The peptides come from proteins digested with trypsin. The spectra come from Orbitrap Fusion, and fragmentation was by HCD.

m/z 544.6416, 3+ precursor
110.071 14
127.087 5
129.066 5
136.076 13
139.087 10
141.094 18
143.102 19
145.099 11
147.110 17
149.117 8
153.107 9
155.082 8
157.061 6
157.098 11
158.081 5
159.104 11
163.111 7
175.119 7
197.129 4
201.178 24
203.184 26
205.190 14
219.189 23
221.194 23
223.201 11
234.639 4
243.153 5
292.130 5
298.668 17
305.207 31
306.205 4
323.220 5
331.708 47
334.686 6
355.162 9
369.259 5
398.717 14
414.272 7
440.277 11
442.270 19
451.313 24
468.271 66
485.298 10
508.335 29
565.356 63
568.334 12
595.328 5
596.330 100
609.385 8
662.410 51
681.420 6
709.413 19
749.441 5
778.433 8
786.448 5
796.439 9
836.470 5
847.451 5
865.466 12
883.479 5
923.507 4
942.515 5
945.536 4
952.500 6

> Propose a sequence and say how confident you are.
(itraq8)-YQISSSPGGK(itraq8)
Confidence: very strong

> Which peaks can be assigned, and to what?
* 127.087 = internal PG-CO
* 136.076 = immonium Y
* 155.082 = internal PG
* 331.708 = y4++
* 440.277 = a1
* 451.313 = y1
* 468.271 = b1
* 508.335 = y2
* 565.356 = y3
* 568.334 = a2
* 596.330 = b2
* 662.410 = y4
* 681.420 = a3
* 709.413 = b3
* 749.441 = y5
* 778.433 = b4-H2O
* 796.439 = b4
* 836.470 = y6
* 865.466 = b5-H2O
* 883.479 = b5
* 923.507 = y7
* 952.500 = b6-H2O